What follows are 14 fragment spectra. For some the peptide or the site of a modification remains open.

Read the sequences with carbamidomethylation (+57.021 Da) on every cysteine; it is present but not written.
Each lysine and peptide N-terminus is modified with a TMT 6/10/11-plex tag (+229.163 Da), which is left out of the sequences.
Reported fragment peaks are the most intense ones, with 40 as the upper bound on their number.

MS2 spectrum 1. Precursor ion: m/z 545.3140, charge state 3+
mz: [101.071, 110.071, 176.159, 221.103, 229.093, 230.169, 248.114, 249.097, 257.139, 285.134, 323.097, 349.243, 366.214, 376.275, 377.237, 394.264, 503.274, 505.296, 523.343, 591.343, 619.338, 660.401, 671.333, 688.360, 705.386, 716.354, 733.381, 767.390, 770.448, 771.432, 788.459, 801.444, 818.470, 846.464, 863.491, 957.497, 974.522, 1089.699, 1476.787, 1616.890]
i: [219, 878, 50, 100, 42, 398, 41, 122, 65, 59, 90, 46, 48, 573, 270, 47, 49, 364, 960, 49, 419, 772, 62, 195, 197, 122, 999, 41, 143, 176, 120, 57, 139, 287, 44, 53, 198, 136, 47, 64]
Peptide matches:
1) FQNNIQHFK (confident, 99%)
Formula: C70[13C]8H118N18[15N]2O18; Matched intensity: 86%; Bond coverage: 8 of 8; Stretches of unproven order: none
Peak assignments:
733.381	b(4)+
523.343	y(2)+
110.071	Imm-H
660.401	y(3)+
376.275	y(1)+
619.338	b(3)+
230.169	intact tag
505.296	b(2)+
846.464	b(5)+
377.237	b(1)+
101.071	Imm-Q
974.522	b(6)+
705.386	a(4)+
771.432	y(4)-NH3+
770.448	y(4)-H2O+
818.470	a(5)+
716.354	b(4)-NH3+
788.459	y(4)+
257.139	int(HF-CO)
285.134	int(HF)
957.497	b(6)-NH3+
591.343	a(3)+
349.243	a(1)+
229.093	int(NN)

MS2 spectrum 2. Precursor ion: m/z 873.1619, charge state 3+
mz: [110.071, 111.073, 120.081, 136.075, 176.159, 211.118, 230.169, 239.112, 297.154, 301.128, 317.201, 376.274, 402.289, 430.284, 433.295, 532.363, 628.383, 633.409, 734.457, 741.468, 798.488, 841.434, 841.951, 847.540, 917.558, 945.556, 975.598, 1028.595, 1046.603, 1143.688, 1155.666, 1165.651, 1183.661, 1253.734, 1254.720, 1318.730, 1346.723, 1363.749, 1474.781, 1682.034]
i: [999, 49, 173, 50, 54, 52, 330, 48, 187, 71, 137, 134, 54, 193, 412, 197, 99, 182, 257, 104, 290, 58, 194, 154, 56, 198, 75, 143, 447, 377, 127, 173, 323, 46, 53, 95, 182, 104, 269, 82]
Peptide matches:
1) SLPTLGFTHYQPAQLTTVGK (confident, 99%)
Formula: C115[13C]8H195N27[15N]2O33; Matched intensity: 93%; Bond coverage: 17 of 19; Stretches of unproven order: P3-T4, P12-A13
Peak assignments:
110.071	Imm-H
1046.603	b(8)+
433.295	y(2)+
1143.688	y(9)+
230.169	intact tag
1183.661	b(9)+
798.488	b(6)+
1474.781	b(11)+
734.457	y(5)+
945.556	b(7)+
532.363	y(3)+
430.284	b(2)+
297.154	int(QPA)
633.409	y(4)+
1346.723	b(10)+
120.081	Imm-F
1165.651	b(9)-H2O+
847.540	y(6)+
1028.595	b(8)-H2O+
317.201	b(1)+
376.274	y(1)+
1155.666	a(9)+
741.468	b(5)+
628.383	b(4)+
1318.730	a(10)+
975.598	y(7)+
301.128	int(HY)
917.558	a(7)+
402.289	a(2)+
1254.720	y(10)-NH3+
211.118	int(TH-CO)
136.075	Imm-Y
111.073	Imm-H isotope
239.112	int(TH)
1253.734	y(10)-H2O+

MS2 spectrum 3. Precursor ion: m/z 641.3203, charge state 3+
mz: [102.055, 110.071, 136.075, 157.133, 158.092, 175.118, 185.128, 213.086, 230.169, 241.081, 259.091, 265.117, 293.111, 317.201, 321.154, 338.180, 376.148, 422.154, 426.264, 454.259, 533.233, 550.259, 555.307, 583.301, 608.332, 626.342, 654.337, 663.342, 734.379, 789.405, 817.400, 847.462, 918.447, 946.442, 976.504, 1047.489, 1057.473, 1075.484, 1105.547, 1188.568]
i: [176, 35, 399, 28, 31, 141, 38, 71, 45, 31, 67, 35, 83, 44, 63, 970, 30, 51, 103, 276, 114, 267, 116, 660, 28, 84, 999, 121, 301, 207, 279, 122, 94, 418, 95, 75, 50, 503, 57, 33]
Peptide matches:
1) SHEAYEEIALPDYR (confident, 99%)
Formula: C83[13C]4H129N20[15N]O28; Matched intensity: 100%; Bond coverage: 12 of 13; Stretches of unproven order: P11-D12
Peak assignments:
654.337	b(4)+
338.180	y(2)+
583.301	b(3)+
1075.484	b(7)+
946.442	b(6)+
136.075	Imm-Y
734.379	y(6)+
817.400	b(5)+
454.259	b(2)+
550.259	y(4)+
789.405	a(5)+
102.055	Imm-E
175.118	y(1)+
847.462	y(7)+
663.342	y(5)+
555.307	a(3)+
533.233	y(4)-NH3+
426.264	a(2)+
976.504	y(8)+
918.447	a(6)+
626.342	a(4)+
293.111	int(YE)
1047.489	a(7)+
213.086	int(PD)
259.091	int(EE)
321.154	y(2)-NH3+
1105.547	y(9)+
422.154	int(YEE)
1057.473	b(7)-H2O+
230.169	intact tag
317.201	b(1)+
185.128	int(IA)
265.117	int(YE-CO)
110.071	Imm-H
1188.568	b(8)+
158.092	y(1)-NH3+
241.081	int(EE-H2O)
376.148	int(PDY)
157.133	int(IA-CO)

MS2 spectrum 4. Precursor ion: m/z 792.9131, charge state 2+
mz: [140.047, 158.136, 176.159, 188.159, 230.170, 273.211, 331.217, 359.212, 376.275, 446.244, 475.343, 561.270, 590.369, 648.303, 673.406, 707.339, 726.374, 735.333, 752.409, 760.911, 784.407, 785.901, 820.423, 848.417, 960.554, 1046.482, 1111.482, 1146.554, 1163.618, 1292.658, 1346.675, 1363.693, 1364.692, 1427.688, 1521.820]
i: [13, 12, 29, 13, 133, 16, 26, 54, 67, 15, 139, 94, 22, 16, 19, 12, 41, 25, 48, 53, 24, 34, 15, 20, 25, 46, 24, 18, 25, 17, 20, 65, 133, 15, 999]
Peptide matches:
1) ESDSSLM[Oxidation]DVK (confident, 99%)
Formula: C60[13C]8H115N13[15N]2O25S; Matched intensity: 34%; Bond coverage: 9 of 9; Stretches of unproven order: none
Peak assignments:
475.343	y(2)+
230.170	intact tag
561.270	b(3)+
376.275	y(1)+
359.212	b(1)+
760.911	prec-CH4SO++
1046.482	b(8)-CH4SO+
331.217	a(1)+
735.333	b(5)+
960.554	y(7)-CH4SO+
590.369	y(3)+
848.417	b(6)+
673.406	y(4)-CH4SO+
648.303	b(4)+
820.423	a(6)+
446.244	b(2)+
707.339	a(5)+

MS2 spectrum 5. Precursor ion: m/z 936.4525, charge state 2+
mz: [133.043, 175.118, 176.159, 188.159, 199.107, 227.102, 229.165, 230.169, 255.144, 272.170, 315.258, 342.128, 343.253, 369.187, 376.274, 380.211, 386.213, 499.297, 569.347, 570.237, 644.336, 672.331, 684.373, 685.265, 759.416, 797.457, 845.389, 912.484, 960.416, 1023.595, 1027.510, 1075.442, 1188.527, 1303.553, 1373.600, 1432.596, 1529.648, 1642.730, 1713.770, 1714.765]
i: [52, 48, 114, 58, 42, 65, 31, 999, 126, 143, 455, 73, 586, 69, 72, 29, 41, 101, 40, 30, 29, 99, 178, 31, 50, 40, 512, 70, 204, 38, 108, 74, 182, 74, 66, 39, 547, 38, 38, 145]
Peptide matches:
1) LPEDIDDGCEINPR (confident, 99%)
Formula: C75[13C]4H127N20[15N]O29S; Matched intensity: 87%; Bond coverage: 11 of 13; Stretches of unproven order: G8-E10
Peak assignments:
230.169	intact tag
343.253	b(1)+
1529.648	y(13)+
845.389	y(7)+
315.258	a(1)+
960.416	y(8)+
1188.527	y(10)+
684.373	b(4)+
272.170	y(2)+
255.144	y(2)-NH3+
1027.510	b(7)+
499.297	y(4)+
1303.553	y(11)+
1075.442	y(9)+
342.128	int(PED)
912.484	b(6)+
369.187	y(3)-NH3+
1373.600	b(10)+
227.102	int(PE)
133.043	Imm-C(cam)
175.118	y(1)+
199.107	int(PE-CO)
386.213	y(3)+
569.347	b(3)+
797.457	b(5)+
1432.596	y(12)+
685.265	int(PEDIDD)
570.237	int(PEDID)

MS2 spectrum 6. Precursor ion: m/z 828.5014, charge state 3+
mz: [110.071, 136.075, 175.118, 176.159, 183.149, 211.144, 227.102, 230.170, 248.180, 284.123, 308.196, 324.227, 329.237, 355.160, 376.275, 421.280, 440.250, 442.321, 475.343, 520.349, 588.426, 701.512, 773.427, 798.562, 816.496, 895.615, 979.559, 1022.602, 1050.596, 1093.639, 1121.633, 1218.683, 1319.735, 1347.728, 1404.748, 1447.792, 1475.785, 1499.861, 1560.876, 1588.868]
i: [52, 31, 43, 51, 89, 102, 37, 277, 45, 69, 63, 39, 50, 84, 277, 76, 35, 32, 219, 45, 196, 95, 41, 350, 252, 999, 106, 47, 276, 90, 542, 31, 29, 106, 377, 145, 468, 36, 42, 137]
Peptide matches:
1) NKDYAAPEGALPPLLVK (confident, 99%)
Formula: C107[13C]12H194N23[15N]3O30; Matched intensity: 94%; Bond coverage: 14 of 16; Stretches of unproven order: N1-D3
Peak assignments:
895.615	y(6)+
1121.633	b(6)+
1475.785	b(10)+
1404.748	b(9)+
798.562	y(5)+
376.275	y(1)+
230.170	intact tag
1050.596	b(5)+
816.496	b(3)+
475.343	y(2)+
588.426	y(3)+
1447.792	a(10)+
1588.868	b(11)+
979.559	b(4)+
1347.728	b(8)+
211.144	int(LP)
701.512	y(4)+
1093.639	a(6)+
183.149	int(LP-CO)
355.160	int(APEG)
421.280	int(LPPL)
284.123	int(PEG)
308.196	int(LPP)
1022.602	a(5)+
520.349	int(PPLLV)
1560.876	a(11)+
324.227	int(PLL)
227.102	int(PE)
136.075	Imm-Y
1218.683	b(7)+
1319.735	a(8)+

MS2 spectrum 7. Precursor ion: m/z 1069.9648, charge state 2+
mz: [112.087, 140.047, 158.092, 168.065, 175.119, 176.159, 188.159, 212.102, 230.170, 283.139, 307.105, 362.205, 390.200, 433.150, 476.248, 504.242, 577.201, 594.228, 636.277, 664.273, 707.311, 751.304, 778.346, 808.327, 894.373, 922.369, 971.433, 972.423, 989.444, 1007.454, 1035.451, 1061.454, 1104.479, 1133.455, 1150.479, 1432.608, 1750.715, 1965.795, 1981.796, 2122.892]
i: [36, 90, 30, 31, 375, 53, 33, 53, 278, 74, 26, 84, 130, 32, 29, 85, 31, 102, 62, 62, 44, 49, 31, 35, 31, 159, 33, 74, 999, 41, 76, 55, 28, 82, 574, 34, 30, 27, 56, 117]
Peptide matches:
1) CNCSGNIDPNAIGSCDR (confident, 99%)
Formula: C79[13C]4H136N27[15N]O32S3; Matched intensity: 89%; Bond coverage: 12 of 16; Stretches of unproven order: P9-N10, G13-D16
Peak assignments:
989.444	y(9)+
1150.479	b(8)+
175.119	y(1)+
230.170	intact tag
922.369	b(6)+
390.200	b(1)+
594.228	y(5)+
504.242	b(2)+
362.205	a(1)+
1133.455	b(8)-NH3+
1035.451	b(7)+
972.423	y(9)-NH3+
283.139	int(PNA)
664.273	b(3)+
636.277	a(3)+
1061.454	prec-NH3++
212.102	int(PN)
751.304	b(4)+
707.311	y(6)+
1007.454	a(7)+
112.087	Imm-R-NH3
808.327	b(5)+
1432.608	b(11)+
971.433	y(9)-H2O+
433.150	y(3)-NH3+
894.373	a(6)+
577.201	y(5)-NH3+
778.346	y(7)+
158.092	y(1)-NH3+
476.248	a(2)+
1104.479	y(10)+

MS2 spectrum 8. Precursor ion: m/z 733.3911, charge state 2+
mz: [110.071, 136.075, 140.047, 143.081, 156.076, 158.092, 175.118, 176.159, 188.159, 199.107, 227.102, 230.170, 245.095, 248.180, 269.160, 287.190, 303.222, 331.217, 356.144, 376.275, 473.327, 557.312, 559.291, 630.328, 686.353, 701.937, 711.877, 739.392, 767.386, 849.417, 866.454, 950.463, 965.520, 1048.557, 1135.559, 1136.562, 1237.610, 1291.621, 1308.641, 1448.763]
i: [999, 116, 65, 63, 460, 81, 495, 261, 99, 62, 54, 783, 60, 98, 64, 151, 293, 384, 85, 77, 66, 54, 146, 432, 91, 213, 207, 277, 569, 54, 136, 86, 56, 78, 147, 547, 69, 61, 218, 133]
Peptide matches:
1) TPEEYTVLER (confident, 99%)
Formula: C62[13C]4H105N14[15N]O22; Matched intensity: 32%; Bond coverage: 6 of 9; Stretches of unproven order: P2-E3, V7-E9
Peak assignments:
230.170	intact tag
175.118	y(1)+
331.217	b(1)+
303.222	a(1)+
1135.559	y(9)+
136.075	Imm-Y
686.353	b(4)+
950.463	b(6)+
356.144	int(PEE)
158.092	y(1)-NH3+
849.417	b(5)+
557.312	b(3)+

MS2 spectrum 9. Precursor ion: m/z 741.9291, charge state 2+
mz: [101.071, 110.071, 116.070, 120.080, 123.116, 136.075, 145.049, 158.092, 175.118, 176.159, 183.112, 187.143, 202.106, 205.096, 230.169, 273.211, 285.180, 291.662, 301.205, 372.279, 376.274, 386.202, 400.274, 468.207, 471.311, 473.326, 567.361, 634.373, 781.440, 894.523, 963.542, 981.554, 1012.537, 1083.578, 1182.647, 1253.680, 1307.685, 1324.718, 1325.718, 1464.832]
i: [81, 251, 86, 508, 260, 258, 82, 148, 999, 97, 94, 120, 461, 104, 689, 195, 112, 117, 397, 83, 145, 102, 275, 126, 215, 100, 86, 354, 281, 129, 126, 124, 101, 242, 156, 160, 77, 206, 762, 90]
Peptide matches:
1) AVAYFISVLDR (confident, 99%)
Formula: C67[13C]4H112N15[15N]O18; Matched intensity: 60%; Bond coverage: 8 of 10; Stretches of unproven order: V8-D10
Peak assignments:
175.118	y(1)+
230.169	intact tag
120.080	Imm-F
301.205	b(1)+
634.373	b(4)+
781.440	b(5)+
400.274	b(2)+
136.075	Imm-Y
1083.578	y(9)+
471.311	b(3)+
273.211	a(1)+
1182.647	y(10)+
158.092	y(1)-NH3+
894.523	b(6)+
963.542	b(7)-H2O+
981.554	b(7)+
386.202	y(3)-NH3+
1012.537	y(8)+
372.279	a(2)+

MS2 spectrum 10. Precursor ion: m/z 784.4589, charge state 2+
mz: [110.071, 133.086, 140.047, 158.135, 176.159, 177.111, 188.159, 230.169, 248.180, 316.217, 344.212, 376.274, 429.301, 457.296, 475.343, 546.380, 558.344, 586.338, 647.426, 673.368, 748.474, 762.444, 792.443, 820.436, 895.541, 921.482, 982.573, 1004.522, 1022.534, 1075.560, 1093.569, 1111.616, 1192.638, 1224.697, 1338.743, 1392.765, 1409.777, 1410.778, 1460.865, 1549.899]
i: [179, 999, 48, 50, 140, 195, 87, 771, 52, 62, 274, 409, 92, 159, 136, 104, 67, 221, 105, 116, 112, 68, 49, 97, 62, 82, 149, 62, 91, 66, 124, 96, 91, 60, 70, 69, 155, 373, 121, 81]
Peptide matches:
1) NLESFTTAVK (confident, 99%)
Formula: C65[13C]8H120N14[15N]2O21; Matched intensity: 58%; Bond coverage: 9 of 9; Stretches of unproven order: none
Peak assignments:
230.169	intact tag
376.274	y(1)+
344.212	b(1)+
586.338	b(3)+
457.296	b(2)+
982.573	y(7)+
475.343	y(2)+
1093.569	b(8)+
673.368	b(4)+
748.474	y(5)+
647.426	y(4)+
546.380	y(3)+
820.436	b(5)+
1111.616	y(8)+
429.301	a(2)+
1022.534	b(7)+
1192.638	b(9)+
921.482	b(6)+
558.344	a(3)+
1075.560	b(8)-H2O+
316.217	a(1)+
895.541	y(6)+
1004.522	b(7)-H2O+
1224.697	y(9)+
792.443	a(5)+

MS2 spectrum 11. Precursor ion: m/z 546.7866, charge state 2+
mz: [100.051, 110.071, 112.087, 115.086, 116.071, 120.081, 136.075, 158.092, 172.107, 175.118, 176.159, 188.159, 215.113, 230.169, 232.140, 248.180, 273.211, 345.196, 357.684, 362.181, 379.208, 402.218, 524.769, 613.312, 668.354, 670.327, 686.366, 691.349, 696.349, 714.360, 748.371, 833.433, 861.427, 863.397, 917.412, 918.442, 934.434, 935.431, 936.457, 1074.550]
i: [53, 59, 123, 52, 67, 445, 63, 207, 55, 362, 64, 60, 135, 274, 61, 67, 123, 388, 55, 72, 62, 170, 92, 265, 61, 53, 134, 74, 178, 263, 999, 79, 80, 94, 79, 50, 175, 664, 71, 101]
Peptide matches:
1) DGPNTFGR (confident, 99%)
Formula: C44[13C]4H74N13[15N]O15; Matched intensity: 68%; Bond coverage: 6 of 7; Stretches of unproven order: P3-N4
Peak assignments:
748.371	y(7)+
120.081	Imm-F
345.196	b(1)+
175.118	y(1)+
230.169	intact tag
613.312	b(4)+
714.360	b(5)+
158.092	y(1)-NH3+
696.349	b(5)-H2O+
402.218	b(2)+
215.113	y(2)-NH3+
686.366	a(5)+
112.087	Imm-R-NH3
861.427	b(6)+
833.433	a(6)+
691.349	y(6)+
362.181	y(3)-NH3+
379.208	y(3)+
232.140	y(2)+
918.442	b(7)+

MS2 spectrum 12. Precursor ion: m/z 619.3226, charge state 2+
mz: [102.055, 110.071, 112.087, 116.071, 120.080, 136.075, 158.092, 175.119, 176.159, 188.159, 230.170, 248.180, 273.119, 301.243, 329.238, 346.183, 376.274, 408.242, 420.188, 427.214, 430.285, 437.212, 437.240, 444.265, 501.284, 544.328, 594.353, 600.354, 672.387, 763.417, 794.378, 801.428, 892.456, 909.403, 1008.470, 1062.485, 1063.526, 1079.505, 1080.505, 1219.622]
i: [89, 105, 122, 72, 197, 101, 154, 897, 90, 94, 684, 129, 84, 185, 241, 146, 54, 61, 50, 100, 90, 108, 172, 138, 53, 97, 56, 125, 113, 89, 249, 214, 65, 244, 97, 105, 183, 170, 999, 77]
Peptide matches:
1) VDGVYEGNR (leaning, 80%)
2) VDGSVNFDR (doubtful, 20%)
The evidence is split between these peptides.
Peak assignments, assuming the first:
175.119	y(1)+
230.170	intact tag
794.378	y(7)+
909.403	y(8)+
329.238	b(1)+
301.243	a(1)+
1063.526	b(8)+
158.092	y(1)-NH3+
346.183	y(3)+
444.265	b(2)+
600.354	b(4)+
112.087	Imm-R-NH3
136.075	Imm-Y
763.417	b(5)+
102.055	Imm-E
892.456	b(6)+
501.284	b(3)+

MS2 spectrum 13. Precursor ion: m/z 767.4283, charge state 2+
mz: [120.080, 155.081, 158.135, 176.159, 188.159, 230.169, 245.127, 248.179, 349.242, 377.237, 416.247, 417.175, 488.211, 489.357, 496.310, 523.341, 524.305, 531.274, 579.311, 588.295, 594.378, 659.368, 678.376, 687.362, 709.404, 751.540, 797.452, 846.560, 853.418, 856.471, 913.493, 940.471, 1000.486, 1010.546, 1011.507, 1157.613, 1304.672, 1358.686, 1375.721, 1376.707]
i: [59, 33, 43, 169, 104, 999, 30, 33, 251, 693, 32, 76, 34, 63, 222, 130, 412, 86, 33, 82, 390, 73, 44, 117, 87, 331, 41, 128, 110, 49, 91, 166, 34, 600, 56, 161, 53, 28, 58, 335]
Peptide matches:
1) FFPGFDAFK (confident, 99%)
Formula: C72[13C]8H110N12[15N]2O16; Matched intensity: 71%; Bond coverage: 7 of 8; Stretches of unproven order: F8-K9
Peak assignments:
230.169	intact tag
377.237	b(1)+
1010.546	y(7)+
524.305	b(2)+
594.378	y(3)+
349.242	a(1)+
496.310	a(2)+
940.471	b(6)+
1157.613	y(8)+
523.341	y(2)+
913.493	y(6)+
709.404	y(4)+
417.175	int(PGFD)
120.080	Imm-F
1011.507	b(7)+
856.471	y(5)+
678.376	b(4)+
488.211	int(PGFDA)
155.081	int(PG)
579.311	y(8)++
245.127	int(FP)

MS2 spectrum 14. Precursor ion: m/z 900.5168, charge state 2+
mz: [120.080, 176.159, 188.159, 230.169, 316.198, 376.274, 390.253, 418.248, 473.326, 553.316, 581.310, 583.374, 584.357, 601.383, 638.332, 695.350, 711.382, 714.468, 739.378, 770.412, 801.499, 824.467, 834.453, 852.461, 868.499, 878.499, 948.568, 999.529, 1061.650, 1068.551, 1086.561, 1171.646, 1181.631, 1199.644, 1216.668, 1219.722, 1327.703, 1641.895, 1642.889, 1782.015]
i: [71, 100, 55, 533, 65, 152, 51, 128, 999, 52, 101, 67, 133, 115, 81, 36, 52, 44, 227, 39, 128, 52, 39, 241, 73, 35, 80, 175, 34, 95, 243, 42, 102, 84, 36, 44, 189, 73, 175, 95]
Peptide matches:
1) STYGTLFSIQPK (confident, 99%)
Formula: C78[13C]8H136N16[15N]2O23; Matched intensity: 85%; Bond coverage: 10 of 11; Stretches of unproven order: S1-T2
Peak assignments:
473.326	y(2)+
230.169	intact tag
1086.561	b(8)+
852.461	b(6)+
739.378	b(5)+
1327.703	b(10)+
999.529	b(7)+
376.274	y(1)+
584.357	y(3)-NH3+
418.248	b(2)+
801.499	y(5)+
601.383	y(3)+
1181.631	b(9)-H2O+
581.310	b(3)+
1068.551	b(8)-H2O+
1199.644	b(9)+
638.332	b(4)+
948.568	y(6)+
120.080	Imm-F
583.374	y(3)-H2O+
553.316	a(3)+
711.382	a(5)+
824.467	a(6)+
390.253	a(2)+
1219.722	y(9)+
714.468	y(4)+
1171.646	a(9)+
834.453	b(6)-H2O+
1061.650	y(7)+

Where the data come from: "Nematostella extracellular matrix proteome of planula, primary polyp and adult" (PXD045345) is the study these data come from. The specimen is from Nematostella vectensis. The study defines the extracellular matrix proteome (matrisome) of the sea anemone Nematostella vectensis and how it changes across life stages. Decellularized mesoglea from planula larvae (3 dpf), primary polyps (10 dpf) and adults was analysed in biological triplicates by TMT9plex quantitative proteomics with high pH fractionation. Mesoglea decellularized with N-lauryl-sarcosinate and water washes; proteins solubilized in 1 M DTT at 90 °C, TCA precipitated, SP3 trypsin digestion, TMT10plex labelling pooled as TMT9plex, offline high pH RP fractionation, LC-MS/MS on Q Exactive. Proteins were cut into peptides with trypsin. Instrument: Q Exactive.